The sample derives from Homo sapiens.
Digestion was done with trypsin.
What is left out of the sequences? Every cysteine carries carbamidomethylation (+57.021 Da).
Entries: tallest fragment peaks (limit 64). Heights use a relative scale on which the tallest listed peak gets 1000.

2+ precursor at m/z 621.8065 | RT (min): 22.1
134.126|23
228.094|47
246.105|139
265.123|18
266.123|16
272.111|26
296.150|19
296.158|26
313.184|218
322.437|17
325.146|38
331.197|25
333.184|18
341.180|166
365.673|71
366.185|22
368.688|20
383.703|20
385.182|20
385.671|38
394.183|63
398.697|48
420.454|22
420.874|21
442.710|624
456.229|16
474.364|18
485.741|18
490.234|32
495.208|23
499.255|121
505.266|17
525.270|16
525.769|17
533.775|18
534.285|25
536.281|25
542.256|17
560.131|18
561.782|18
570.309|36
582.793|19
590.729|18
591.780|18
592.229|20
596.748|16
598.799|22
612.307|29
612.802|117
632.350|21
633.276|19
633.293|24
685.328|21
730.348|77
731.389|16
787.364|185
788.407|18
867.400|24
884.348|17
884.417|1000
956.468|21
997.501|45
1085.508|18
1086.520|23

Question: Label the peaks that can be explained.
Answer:
333.184 y3
633.293 y6
730.348 y7
365.673 y7^2
787.364 y8
394.183 y8^2
884.417 y9
442.710 y9^2
997.501 y10
499.255 y10^2
246.105 b3
385.182 y8-H2O^2
385.671 y8-NH3^2
867.400 y9-NH3
228.094 b3-H2O
341.180 b4-H2O
612.802 parent-H2O^2

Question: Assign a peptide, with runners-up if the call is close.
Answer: SGTLPGPGNEASR (very strong, 99%)

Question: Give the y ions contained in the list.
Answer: y3, y6, y7, y8, y9 and y10.

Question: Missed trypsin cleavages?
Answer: It has none.

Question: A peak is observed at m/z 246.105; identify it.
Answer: m/z 246.105 represents b3, namely the first 3 residues (SGT), charge 1+.

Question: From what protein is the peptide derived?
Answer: Gastric inhibitory polypeptide receptor (GIPR, P48546), residues 448 to 460.